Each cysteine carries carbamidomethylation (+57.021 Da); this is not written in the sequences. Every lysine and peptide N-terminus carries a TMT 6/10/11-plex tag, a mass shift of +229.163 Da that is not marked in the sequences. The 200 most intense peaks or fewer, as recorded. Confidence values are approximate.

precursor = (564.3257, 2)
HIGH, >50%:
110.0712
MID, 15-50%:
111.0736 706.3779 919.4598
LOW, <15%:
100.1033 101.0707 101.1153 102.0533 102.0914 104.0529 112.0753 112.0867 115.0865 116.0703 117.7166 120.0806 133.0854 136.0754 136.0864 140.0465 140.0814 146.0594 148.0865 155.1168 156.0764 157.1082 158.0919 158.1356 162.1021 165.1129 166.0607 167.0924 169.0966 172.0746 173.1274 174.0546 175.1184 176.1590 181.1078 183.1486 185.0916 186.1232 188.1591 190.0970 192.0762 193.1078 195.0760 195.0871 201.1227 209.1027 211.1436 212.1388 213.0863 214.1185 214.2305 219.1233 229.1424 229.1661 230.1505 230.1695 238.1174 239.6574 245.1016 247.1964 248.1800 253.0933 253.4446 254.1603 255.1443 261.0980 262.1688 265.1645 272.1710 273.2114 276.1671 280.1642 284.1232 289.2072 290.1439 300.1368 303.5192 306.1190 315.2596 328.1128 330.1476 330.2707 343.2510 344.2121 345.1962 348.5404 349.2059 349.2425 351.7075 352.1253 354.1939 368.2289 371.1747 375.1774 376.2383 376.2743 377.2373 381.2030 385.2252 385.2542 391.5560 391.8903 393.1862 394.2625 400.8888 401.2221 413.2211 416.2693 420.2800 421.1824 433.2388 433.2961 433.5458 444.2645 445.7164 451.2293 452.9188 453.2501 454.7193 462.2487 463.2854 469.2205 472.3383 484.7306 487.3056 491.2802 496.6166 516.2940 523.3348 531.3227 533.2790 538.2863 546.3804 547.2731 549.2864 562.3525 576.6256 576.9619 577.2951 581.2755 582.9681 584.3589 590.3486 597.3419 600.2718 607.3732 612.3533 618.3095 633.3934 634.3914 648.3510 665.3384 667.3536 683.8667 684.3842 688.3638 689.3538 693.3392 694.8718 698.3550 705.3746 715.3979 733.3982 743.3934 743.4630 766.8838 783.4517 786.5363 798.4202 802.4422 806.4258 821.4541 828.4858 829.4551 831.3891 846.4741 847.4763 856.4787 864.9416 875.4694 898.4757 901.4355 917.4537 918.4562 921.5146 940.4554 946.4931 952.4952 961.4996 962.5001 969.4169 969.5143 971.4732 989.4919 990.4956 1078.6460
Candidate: DVPAMLPR
Confidence: high
Modifications: only the fixed ones
Mass error: -0.3 ppm
Intensity explained: 19%
Cleavages seen: 6 of 7
From protein: Dynein axonemal heavy chain 2 (NEMVEDRAFT_v1g173194, A7SQG6)
Position in protein: 182-189
Protein's organism: Nematostella vectensis
Neutral mass: 1126.637 Da
Order not fixed by the main ion series: P3-A4
What each peak is: y1 +R 175.1184, y2 +P 272.1710, y3 +L 385.2542, y4 +M 516.2940, y6 +PA 684.3842, y7 +V 783.4517, b1 +D 345.1962, b2 +V 444.2645, b4 +PA 612.3533, b5 +M 743.3934, b6 +L 856.4787, y1-18 157.1082, y1-17 158.0919, y2-18 254.1603, y2-17 255.1443, y3-17 368.2289, y6-17 667.3536, a2 416.2693, a4 584.3589, a5 715.3979, a6 828.4858, immonium M 104.0529, immonium R-17 112.0867, tag ion 230.1695

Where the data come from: The sample was prepared from Nematostella vectensis. The sample: material: decellularized mesoglea (extracellular matrix). The protease used was trypsin. The spectra were recorded on Q Exactive.